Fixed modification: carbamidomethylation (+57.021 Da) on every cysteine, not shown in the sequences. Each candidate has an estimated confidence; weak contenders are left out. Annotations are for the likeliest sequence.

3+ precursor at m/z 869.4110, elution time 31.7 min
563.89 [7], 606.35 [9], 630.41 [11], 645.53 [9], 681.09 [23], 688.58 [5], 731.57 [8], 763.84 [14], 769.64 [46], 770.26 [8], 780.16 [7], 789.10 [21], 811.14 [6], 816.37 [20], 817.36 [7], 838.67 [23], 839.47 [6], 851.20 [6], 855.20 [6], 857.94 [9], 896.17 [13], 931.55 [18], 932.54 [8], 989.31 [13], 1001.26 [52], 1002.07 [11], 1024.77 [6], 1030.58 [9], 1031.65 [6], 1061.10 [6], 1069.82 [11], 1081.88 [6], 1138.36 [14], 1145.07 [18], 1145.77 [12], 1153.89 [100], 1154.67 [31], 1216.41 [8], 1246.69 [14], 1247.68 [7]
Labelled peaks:
630.41 y6
816.37 y7
931.55 y8
1030.58 y9
1246.69 y11
1001.26 y18^2+
1069.82 y19^2+
1153.89 y21^2+
769.64 y21^3+
606.35 b5
563.89 b10^2+
645.53 b11^2+
681.09 b12^2+
731.57 b13^2+
789.10 b14^2+
838.67 b15^2+
896.17 b16^2+
989.31 b17^2+
1024.77 b18^2+
1138.36 b20^2+
817.36 y7 13C
932.54 y8 13C
1031.65 y9 13C
1247.68 y11 13C
What it could be:
- WNPAHPGTHQYATDVDWANINAK, 0.99
Modified residues: none
Calculated monoisotopic mass: 2605.2098 Da
Precursor error: +0.5 ppm
Explained intensity: 74%
Bond coverage: 13 of 22
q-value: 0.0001
Stretches of unproven order: W1-N2, P3-A4, P6-Q10, N19-I20, N21-K23

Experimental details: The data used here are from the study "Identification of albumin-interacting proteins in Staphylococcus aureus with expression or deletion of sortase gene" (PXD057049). Sample source (organism): Staphylococcus aureus. Experimental condition: genotype: wild type; treatment: albumin bait; extract: albumin pull-down. The peptides come from proteins digested with trypsin. These are CID spectra acquired on LTQ Orbitrap Elite. Expect fragment mass errors of up to 0.5 m/z.